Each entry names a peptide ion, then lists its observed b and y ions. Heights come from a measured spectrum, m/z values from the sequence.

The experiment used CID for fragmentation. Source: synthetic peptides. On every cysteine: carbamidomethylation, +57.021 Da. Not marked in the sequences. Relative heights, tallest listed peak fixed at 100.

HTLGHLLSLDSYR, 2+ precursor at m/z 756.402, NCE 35
(239.114) 14 (b(2))
(409.219) 14 (b(4))
(425.214) 64 (y(3))
(540.241) 14 (y(4))
(546.278) 14 (b(5))
(552.296) 7 (y(9)(2+))
(580.807) 7 (y(10)(2+))
(637.349) 14 (y(11)(2+))
(653.325) 14 (y(5))
(659.362) 29 (b(6))
(687.872) 79 (y(12)(2+))
(740.357) 64 (y(6))
(772.446) 21 (b(7))
(853.441) 64 (y(7))
(966.525) 57 (y(8))
(972.562) 14 (b(9))
(1087.589) 57 (b(10))
(1103.584) 36 (y(9))
(1160.606) 71 (y(10))
(1273.690) 100 (y(11))
(1374.738) 14 (y(12))

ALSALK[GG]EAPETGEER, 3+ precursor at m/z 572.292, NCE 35
(185.128) 4 (b(2))
(272.160) 2 (b(3))
(296.140) 1 (y(5)(2+))
(304.162) 1 (y(2))
(343.198) 2 (b(4))
(409.188) 46 (y(7)(2+))
(414.235) 2 (b(7)(2+))
(433.204) 2 (y(3))
(444.707) 8 (y(8)(2+))
(449.753) 7 (b(8)(2+))
(456.282) 6 (b(5))
(490.226) 10 (y(4))
(498.280) 1 (b(9)(2+))
(509.228) 7 (y(9)(2+))
(562.801) 2 (b(10)(2+))
(591.273) 6 (y(5))
(613.325) 2 (b(11)(2+))
(630.297) 22 (y(10)(2+))
(641.836) 2 (b(12)(2+))
(686.839) 19 (y(11)(2+))
(698.420) 5 (b(6))
(720.316) 3 (y(6))
(722.357) 7 (y(12)(2+))
(765.873) 100 (y(13)(2+))
(770.878) 1 (b(14)(2+))
(817.369) 16 (y(7))
(827.462) 5 (b(7))
(888.406) 1 (y(8))
(898.499) 11 (b(8))

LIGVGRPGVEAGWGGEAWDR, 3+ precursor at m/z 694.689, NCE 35
(227.175) 3 (b(2))
(383.265) 2 (b(4))
(476.225) 3 (y(3))
(488.717) 3 (y(8)(2+))
(489.790) 3 (b(10)(2+))
(517.228) 2 (y(9)(2+))
(525.309) 4 (b(11)(2+))
(547.262) 5 (y(4))
(552.747) 2 (y(10)(2+))
(553.819) 6 (b(12)(2+))
(596.388) 4 (b(6))
(617.268) 2 (y(11)(2+))
(646.859) 23 (b(13)(2+))
(666.802) 3 (y(12)(2+))
(675.370) 16 (b(14)(2+))
(676.305) 8 (y(5))
(733.326) 8 (y(6))
(743.839) 5 (y(14)(2+))
(768.402) 6 (b(16)(2+))
(790.348) 19 (y(7))
(803.920) 7 (b(17)(2+))
(849.531) 2 (b(9))
(850.400) 21 (y(16)(2+))
(896.960) 4 (b(18)(2+))
(899.935) 5 (y(17)(2+))
(928.445) 100 (y(18)(2+))
(954.474) 2 (b(19)(2+))
(976.427) 4 (y(8))
(978.573) 2 (b(10))
(984.987) 3 (y(19)(2+))
(1033.449) 3 (y(9))
(1049.610) 1 (b(11))
(1106.632) 3 (b(12))

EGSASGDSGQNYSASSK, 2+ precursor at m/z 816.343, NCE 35
(234.145) 3 (y(2))
(274.103) 3 (b(3))
(321.177) 34 (y(3))
(345.140) 3 (b(4))
(392.214) 22 (y(4))
(432.173) 4 (b(5))
(471.220) 5 (y(9)(2+))
(479.246) 85 (y(5))
(489.194) 1 (b(6))
(514.736) 3 (y(10)(2+))
(600.760) 2 (y(12)(2+))
(604.221) 18 (b(7))
(642.309) 47 (y(6))
(644.276) 29 (y(13)(2+))
(679.795) 23 (y(14)(2+))
(691.253) 10 (b(8))
(723.311) 19 (y(15)(2+))
(748.274) 3 (b(9))
(751.821) 5 (y(16)(2+))
(756.352) 65 (y(7))
(876.333) 8 (b(10))
(884.411) 20 (y(8))
(941.432) 80 (y(9))
(990.376) 8 (b(11))
(1028.464) 100 (y(10))
(1143.491) 37 (y(11))
(1153.439) 17 (b(12))
(1200.513) 93 (y(12))
(1240.471) 8 (b(13))
(1287.545) 57 (y(13))
(1311.508) 9 (b(14))
(1358.582) 6 (y(14))
(1398.540) 6 (b(15))
(1485.572) 3 (b(16))

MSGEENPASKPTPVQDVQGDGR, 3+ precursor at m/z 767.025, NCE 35
(232.140) 7 (y(2))
(316.162) 2 (y(6)(2+))
(347.167) 2 (y(3))
(404.189) 10 (y(4))
(405.144) 5 (b(4))
(437.704) 6 (y(8)(2+))
(516.227) 5 (b(10)(2+))
(532.247) 15 (y(5))
(534.186) 7 (b(5))
(535.765) 44 (y(10)(2+))
(564.753) 1 (b(11)(2+))
(586.289) 2 (y(11)(2+))
(615.277) 8 (b(12)(2+))
(631.316) 22 (y(6))
(634.815) 11 (y(12)(2+))
(648.229) 21 (b(6))
(663.803) 5 (b(13)(2+))
(698.863) 20 (y(13)(2+))
(713.338) 12 (b(14)(2+))
(742.379) 16 (y(14)(2+))
(745.282) 14 (b(7))
(746.343) 23 (y(7))
(777.897) 3 (y(15)(2+))
(816.319) 4 (b(8))
(826.424) 100 (y(16)(2+))
(834.880) 10 (b(16)(2+))
(874.401) 32 (y(8))
(883.445) 41 (y(17)(2+))
(884.415) 23 (b(17)(2+))
(903.351) 4 (b(9))
(948.444) 36 (b(18)(2+))
(973.470) 4 (y(9))
(1012.488) 4 (y(19)(2+))
(1031.446) 11 (b(10))
(1034.468) 16 (b(20)(2+))
(1040.998) 30 (y(20)(2+))
(1070.522) 19 (y(10))
(1084.514) 18 (y(21)(2+))
(1171.570) 1 (y(11))
(1229.547) 23 (b(12))
(1268.623) 7 (y(12))
(1425.668) 2 (b(14))

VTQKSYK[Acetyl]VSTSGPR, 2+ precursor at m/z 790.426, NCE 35
(329.182) 6 (b(3))
(416.225) 7 (y(4))
(437.243) 1 (y(8)(2+))
(439.243) 2 (b(7)(2+))
(457.277) 5 (b(4))
(488.777) 3 (b(8)(2+))
(517.273) 16 (y(5))
(518.775) 4 (y(9)(2+))
(532.293) 3 (b(9)(2+))
(544.309) 9 (b(5))
(562.291) 6 (y(10)(2+))
(582.817) 3 (b(10)(2+))
(604.305) 47 (y(6))
(626.333) 24 (b(11)(2+))
(690.367) 29 (y(12)(2+))
(703.373) 45 (y(7))
(707.372) 16 (b(6))
(740.891) 40 (y(13)(2+))
(873.479) 34 (y(8))
(877.478) 17 (b(7))
(976.546) 13 (b(8))
(1036.542) 42 (y(9))
(1063.578) 4 (b(9))
(1123.574) 100 (y(10))
(1164.626) 6 (b(10))
(1251.658) 19 (b(11))
(1308.679) 3 (b(12))
(1379.728) 2 (y(12))
(1405.732) 2 (b(13))

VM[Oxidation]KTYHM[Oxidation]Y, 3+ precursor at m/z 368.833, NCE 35
(182.081) 8 (y(1))
(247.111) 6 (b(2))
(320.162) 2 (b(5)(2+))
(329.117) 13 (y(2))
(388.692) 17 (b(6)(2+))
(429.694) 17 (y(6)(2+))
(462.209) 21 (b(7)(2+))
(466.175) 2 (y(3))
(503.212) 100 (y(7)(2+))
(629.239) 2 (y(4))

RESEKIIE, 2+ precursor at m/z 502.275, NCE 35
(148.060) 2 (y(1))
(261.145) 26 (y(2))
(286.151) 2 (b(2))
(315.664) 1 (b(5)(2+))
(372.206) 22 (b(6)(2+))
(373.183) 10 (b(3))
(374.229) 2 (y(3))
(424.224) 2 (y(7)(2+))
(428.748) 100 (b(7)(2+))
(630.321) 34 (b(5))
(631.366) 9 (y(5))
(743.405) 52 (b(6))
(856.489) 5 (b(7))

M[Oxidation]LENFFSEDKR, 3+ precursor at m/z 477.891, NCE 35
(152.111) 3 (y(2)(2+))
(175.119) 6 (y(1))
(261.127) 6 (b(2))
(303.214) 6 (y(2))
(317.661) 8 (y(5)(2+))
(390.169) 3 (b(3))
(391.196) 8 (y(6)(2+))
(464.730) 6 (y(7)(2+))
(504.212) 3 (b(4))
(521.751) 19 (y(8)(2+))
(586.273) 100 (y(9)(2+))
(629.276) 3 (b(10)(2+))
(634.315) 17 (y(5))
(642.815) 28 (y(10)(2+))
(651.281) 8 (b(5))
(781.384) 6 (y(6))
(798.349) 3 (b(6))

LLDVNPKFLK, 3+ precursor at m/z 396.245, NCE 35
(227.175) 8 (b(2))
(423.266) 4 (y(7)(2+))
(480.779) 100 (y(8)(2+))
(537.321) 19 (y(9)(2+))

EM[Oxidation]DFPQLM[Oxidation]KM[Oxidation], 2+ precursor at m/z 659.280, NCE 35
(277.085) 4 (b(2))
(294.148) 13 (y(2))
(390.193) 3 (y(6)(2+))
(392.112) 2 (b(3))
(441.184) 17 (y(3))
(463.727) 8 (y(7)(2+))
(521.241) 30 (y(8)(2+))
(539.181) 8 (b(4))
(554.268) 20 (y(4))
(576.757) 18 (b(9)(2+))
(594.759) 13 (y(9)(2+))
(636.233) 10 (b(5))
(682.326) 4 (y(5))
(764.292) 2 (b(6))
(779.379) 100 (y(6))
(877.376) 3 (b(7))
(926.447) 8 (y(7))
(1024.411) 5 (b(8))
(1041.474) 6 (y(8))
(1152.506) 12 (b(9))

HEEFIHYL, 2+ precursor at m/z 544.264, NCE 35
(267.109) 11 (b(2))
(295.165) 23 (y(2))
(346.692) 2 (y(5)(2+))
(396.151) 8 (b(3))
(397.185) 91 (b(6)(2+))
(411.213) 1 (y(6)(2+))
(432.224) 13 (y(3))
(478.717) 100 (b(7)(2+))
(656.304) 28 (b(5))
(692.377) 4 (y(5))
(793.363) 38 (b(6))
(821.419) 14 (y(6))
(950.462) 9 (y(7))
(956.426) 2 (b(7))

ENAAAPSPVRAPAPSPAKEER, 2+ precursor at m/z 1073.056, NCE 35
(304.162) 1 (y(2))
(561.299) 1 (y(4))
(729.389) 4 (y(6))
(816.421) 2 (y(7))
(837.410) 1 (b(9))
(844.958) 6 (y(16)(2+))
(880.476) 5 (y(17)(2+))
(913.474) 6 (y(8))
(915.995) 1 (y(18)(2+))
(921.479) 1 (b(19)(2+))
(951.513) 7 (y(19)(2+))
(984.511) 3 (y(9))
(986.000) 3 (b(20)(2+))
(993.511) 6 (b(10))
(1008.535) 24 (y(20)(2+))
(1064.548) 100 (b(11))
(1081.564) 9 (y(10))
(1152.601) 6 (y(11))
(1232.638) 4 (b(13))
(1308.702) 2 (y(12))
(1416.723) 2 (b(15))
(1513.776) 1 (b(16))
(1584.813) 1 (b(17))
(1712.908) 3 (b(18))
(1841.950) 6 (b(19))
(1970.993) 6 (b(20))